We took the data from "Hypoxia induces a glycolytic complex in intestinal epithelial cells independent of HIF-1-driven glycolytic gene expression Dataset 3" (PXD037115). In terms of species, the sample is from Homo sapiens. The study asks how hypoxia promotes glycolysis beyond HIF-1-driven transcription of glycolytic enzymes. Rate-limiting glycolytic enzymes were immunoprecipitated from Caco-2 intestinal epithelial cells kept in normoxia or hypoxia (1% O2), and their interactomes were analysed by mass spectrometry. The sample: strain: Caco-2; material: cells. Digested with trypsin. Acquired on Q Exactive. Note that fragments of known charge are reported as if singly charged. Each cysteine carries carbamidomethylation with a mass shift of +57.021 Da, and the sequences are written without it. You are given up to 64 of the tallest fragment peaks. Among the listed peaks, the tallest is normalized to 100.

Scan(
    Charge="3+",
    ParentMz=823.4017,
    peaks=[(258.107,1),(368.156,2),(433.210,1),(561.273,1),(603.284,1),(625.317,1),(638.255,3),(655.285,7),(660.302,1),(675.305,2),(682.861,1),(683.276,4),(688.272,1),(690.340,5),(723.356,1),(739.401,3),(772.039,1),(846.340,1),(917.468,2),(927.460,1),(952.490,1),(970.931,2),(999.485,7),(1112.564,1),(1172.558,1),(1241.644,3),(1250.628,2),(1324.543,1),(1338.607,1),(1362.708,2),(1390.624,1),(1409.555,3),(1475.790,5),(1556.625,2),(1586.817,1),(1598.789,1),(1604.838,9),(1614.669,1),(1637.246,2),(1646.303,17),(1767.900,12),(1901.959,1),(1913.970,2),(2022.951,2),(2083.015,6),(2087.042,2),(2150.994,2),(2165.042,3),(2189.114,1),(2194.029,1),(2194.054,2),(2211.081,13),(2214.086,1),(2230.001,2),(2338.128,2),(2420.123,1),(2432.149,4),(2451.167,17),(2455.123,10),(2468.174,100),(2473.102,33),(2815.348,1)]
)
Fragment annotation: precursor at 2468.174, y18 at 2211.081, y14 at 1767.900, y13 at 1604.838, y8 at 999.485, y17 at 2083.015, y12 at 1475.790, b6-H2O at 683.276, y5 at 675.305, y11 at 1362.708, b3-H2O at 368.156, y18-NH3 at 2194.054, y10++ at 625.317, b2 at 258.107, y13-H2O at 1586.817, y9 at 1112.564, b11-H2O at 1338.607, b7-H2O at 846.340
Peptide: EQQN[Ammonia-loss]AFYEILHLPNLNEEQR - moderate